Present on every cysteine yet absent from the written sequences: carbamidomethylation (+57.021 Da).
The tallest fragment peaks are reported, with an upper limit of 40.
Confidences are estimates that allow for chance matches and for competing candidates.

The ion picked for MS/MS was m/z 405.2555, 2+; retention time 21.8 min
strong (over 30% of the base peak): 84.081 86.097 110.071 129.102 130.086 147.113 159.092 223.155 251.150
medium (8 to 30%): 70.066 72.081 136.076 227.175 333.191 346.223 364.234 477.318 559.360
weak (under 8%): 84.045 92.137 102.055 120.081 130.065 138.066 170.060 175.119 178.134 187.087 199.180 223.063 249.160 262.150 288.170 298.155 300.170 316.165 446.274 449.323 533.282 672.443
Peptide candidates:
* LHLLSAR (90%)
* HLLLSAR (5%)
Two adjacent residues could be the other way round.
Elemental formula: C36H64N12O9 | Calculated mass: 808.4919 Da | Intensity explained: 52% | Bonds covered: 4 of 6 | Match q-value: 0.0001 | Species: Roseburia intestinalis | Observed mass: 808.496 Da | Order taken from the database: L1-H2, S5-A6
Annotation (best match):
110.071  imm(H)
223.155  a2
86.097  imm(L/I)
251.150  b2
364.234  b3
333.191  y3
477.318  b4
346.223  b3-H2O
559.360  y5
227.175  int LL
446.274  y4
199.180  int LL-CO
175.119  y1
316.165  y3-NH3
449.323  a4

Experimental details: The sample material stems from Roseburia intestinalis L1-82. Conditions of this sample: strain: L1-82; genome: PRJNA30005; medium: YCFA with 0.5% glucose; time: mid-exponential phase. The protease here was trypsin. Note that the data were acquired on Q Exactive with HCD fragmentation.